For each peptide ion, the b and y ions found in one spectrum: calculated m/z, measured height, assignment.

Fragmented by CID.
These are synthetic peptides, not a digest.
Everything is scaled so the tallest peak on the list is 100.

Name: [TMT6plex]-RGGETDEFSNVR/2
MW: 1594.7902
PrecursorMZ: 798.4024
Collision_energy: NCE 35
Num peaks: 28
274.187 3 y2
376.190 2 y6++
386.271 7 b1
423.219 7 b6++
443.293 2 b2
475.262 1 y4
487.741 3 b7++
500.314 2 b3
561.275 5 b8++
577.260 2 y10++
604.791 4 b9++
605.770 2 y11++
622.331 29 y5
629.357 13 b4
661.812 19 b10++
711.347 26 b11++
730.405 3 b5
751.373 100 y6
845.431 83 b6
866.400 5 y7
967.448 20 y8
974.474 12 b7
1096.491 2 y9
1153.512 5 y10
1208.574 1 b9
1210.533 22 y11
1322.617 7 b10
1421.686 16 b11

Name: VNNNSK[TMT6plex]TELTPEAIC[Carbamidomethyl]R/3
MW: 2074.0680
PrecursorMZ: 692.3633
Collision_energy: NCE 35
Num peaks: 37
328.162 2 b3
335.150 3 y2
373.187 16 y6++
423.711 6 y7++
442.204 3 b4
443.751 4 b6++
448.234 4 y3
480.253 3 y8++
494.275 4 b7++
519.271 11 y4
529.237 4 b5
544.774 5 y9++
558.796 12 b8++
595.298 3 y10++
615.338 23 b9++
648.313 45 y5
665.862 41 b10++
714.388 3 b11++
745.366 100 y6
773.927 8 y11++
778.910 5 b12++
814.428 5 b13++
817.443 14 y12++
846.414 45 y7
870.970 11 b14++
874.464 12 y13++
886.494 5 b6
931.486 17 y14++
950.985 11 b15++
959.498 57 y8
987.542 2 b7
988.507 4 y15++
1088.541 5 y9
1116.585 2 b8
1189.588 6 y10
1229.669 5 b9
1330.716 4 b10

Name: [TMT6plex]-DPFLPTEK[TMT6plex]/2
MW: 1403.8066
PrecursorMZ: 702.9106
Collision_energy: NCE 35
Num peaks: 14
345.197 81 b1
352.213 1 y4++
376.276 28 y1
442.250 3 b2
505.318 13 y2
530.816 3 y7++
589.318 47 b3
606.366 10 y3
799.455 1 b5
816.503 18 y5
900.503 3 b6
963.571 4 y6
1029.545 10 b7
1060.624 100 y7

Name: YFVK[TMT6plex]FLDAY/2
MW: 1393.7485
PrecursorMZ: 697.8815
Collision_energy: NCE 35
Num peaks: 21
253.118 5 y2
311.139 11 b2
368.145 8 y3
384.236 2 b4++
410.207 6 b3
457.771 6 b5++
481.229 8 y4
493.281 11 y6++
514.313 20 b6++
542.816 10 y7++
571.826 56 b7++
607.345 100 b8++
616.350 11 y8++
628.298 15 y5
767.465 37 b4
914.534 19 b5
985.556 18 y6
1027.618 46 b6
1084.624 9 y7
1142.645 14 b7
1213.682 2 b8

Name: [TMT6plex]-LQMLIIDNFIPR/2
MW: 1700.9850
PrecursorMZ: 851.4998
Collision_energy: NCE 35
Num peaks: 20
272.172 5 y2
343.254 11 b1
385.256 1 y3
471.313 17 b2
532.324 3 y4
602.353 16 b3
646.367 100 y5
715.437 27 b4
761.394 9 y6
828.521 26 b5
874.478 13 y7
941.606 12 b6
987.562 16 y8
1056.632 71 b7
1100.646 13 y9
1170.675 5 b8
1231.687 14 y10
1317.744 8 b9
1359.745 18 y11
1430.828 12 b10

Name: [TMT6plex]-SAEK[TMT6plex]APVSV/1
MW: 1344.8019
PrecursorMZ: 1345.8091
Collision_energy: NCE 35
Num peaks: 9
517.282 4 b3
829.534 10 y6
874.540 70 b4
945.577 100 b5
958.577 4 y7
1029.614 6 y8
1042.630 6 b6
1141.698 30 b7
1228.730 18 b8

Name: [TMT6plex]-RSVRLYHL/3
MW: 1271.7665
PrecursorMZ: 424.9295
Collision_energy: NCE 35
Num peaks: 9
132.102 4 y1
193.639 4 b1++
269.161 4 y2
364.740 8 b4++
386.271 4 b1
400.742 2 y6++
502.814 26 b6++
571.343 100 b7++
572.372 28 b3

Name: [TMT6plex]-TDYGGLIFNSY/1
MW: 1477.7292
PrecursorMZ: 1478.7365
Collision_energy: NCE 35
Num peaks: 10
446.245 18 b2
609.308 11 b3
666.330 15 b4
723.351 36 b5
836.435 81 b6
949.519 100 b7
1033.499 4 y9
1096.588 56 b8
1210.631 65 b9
1297.663 36 b10

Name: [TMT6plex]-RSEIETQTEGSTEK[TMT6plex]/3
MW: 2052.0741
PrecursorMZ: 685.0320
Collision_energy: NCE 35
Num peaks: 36
237.155 1 b2++
301.677 8 b3++
303.687 1 y3++
358.219 5 b4++
375.713 1 y5++
376.276 30 y1
386.271 3 b1
422.740 15 b5++
440.235 2 y6++
473.303 17 b2
490.759 2 y7++
505.318 31 y2
537.293 48 b7++
554.788 2 y8++
587.817 38 b8++
602.346 6 b3
605.312 3 y9++
606.366 35 y3
652.338 100 b9++
669.833 3 y10++
693.398 19 y4
715.430 24 b4
724.365 31 b11++
726.375 2 y11++
750.419 78 y5
774.889 17 b12++
839.410 22 b13++
844.473 13 b5
879.462 27 y6
945.520 7 b6
980.510 19 y7
1073.579 10 b7
1174.627 3 b8
1209.616 4 y9
1303.669 2 b9
1360.691 1 b10

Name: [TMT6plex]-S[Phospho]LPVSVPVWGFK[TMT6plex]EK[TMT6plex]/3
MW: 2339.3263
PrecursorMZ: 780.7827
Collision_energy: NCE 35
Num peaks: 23
376.276 6 y1
397.169 7 b1
431.792 2 y3++
505.318 9 y2
510.253 2 b2
533.837 8 y5++
626.876 10 y6++
706.374 4 b4
724.937 29 y8++
817.987 7 y10++
862.576 4 y3
867.521 3 y11++
892.474 2 b6
916.048 100 y12++
918.515 3 b12++
972.590 36 y13++
983.036 4 b13++
1009.645 3 y4
1066.666 10 y5
1088.595 2 b8
1252.745 5 y6
1351.814 1 y7
1448.867 13 y8

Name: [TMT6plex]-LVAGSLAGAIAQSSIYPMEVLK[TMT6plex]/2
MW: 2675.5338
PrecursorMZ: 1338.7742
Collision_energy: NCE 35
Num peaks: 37
376.276 7 y1
442.323 10 b2
489.360 21 y2
513.360 7 b3
570.381 9 b4
588.428 7 y3
657.413 16 b5
717.471 3 y4
762.421 4 y11++
770.497 26 b6
797.939 5 y12++
841.534 48 b7
848.511 1 y5
898.556 24 b8
945.564 100 y6
954.029 3 y16++
969.593 79 b9
1010.571 2 y17++
1082.677 44 b10
1108.627 59 y7
1153.714 27 b11
1167.651 1 y21++
1221.711 19 y8
1281.773 23 b12
1308.744 33 y9
1368.805 3 b13
1395.776 33 y10
1455.837 7 b14
1523.834 19 y11
1568.921 11 b15
1594.871 57 y12
1707.955 21 y13
1731.984 29 b16
1778.992 15 y14
1836.014 23 y15
1907.051 13 y16
1960.078 8 b18

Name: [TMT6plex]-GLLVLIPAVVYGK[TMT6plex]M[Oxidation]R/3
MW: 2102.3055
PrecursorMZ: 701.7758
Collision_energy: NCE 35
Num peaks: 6
513.360 20 b3
612.428 60 b4
633.366 60 y9++
725.512 80 b5
838.596 100 b6
1265.724 20 y9

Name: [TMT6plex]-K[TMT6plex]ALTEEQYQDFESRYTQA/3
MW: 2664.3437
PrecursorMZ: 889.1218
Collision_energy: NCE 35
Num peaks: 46
294.218 3 b1++
319.161 1 y3
329.736 6 b2++
386.278 15 b3++
427.704 3 y7++
436.802 14 b4++
482.225 3 y4
501.323 44 b5++
558.751 4 y9++
565.845 59 b6++
587.428 14 b1
629.874 99 b7++
638.326 14 y5
658.465 9 b2
704.312 5 y11++
711.406 48 b8++
725.358 54 y6
768.342 8 y12++
771.549 24 b3
775.435 46 b9++
832.948 100 b10++
854.400 44 y7
872.597 10 b4
897.384 4 y14++
906.483 25 b11++
947.908 3 y15++
971.004 68 b12++
1001.469 81 y8
1004.450 3 y16++
1014.520 13 b13++
1039.969 1 y17++
1092.571 20 b14++
1116.496 52 y9
1130.682 20 b6
1174.102 22 b15++
1224.626 57 b16++
1244.554 30 y10
1258.741 15 b7
1288.655 3 b17++
1407.618 24 y11
1421.804 5 b8
1535.676 6 y12
1549.863 1 b9
1664.719 6 y13
1793.761 1 y14
1894.809 3 y15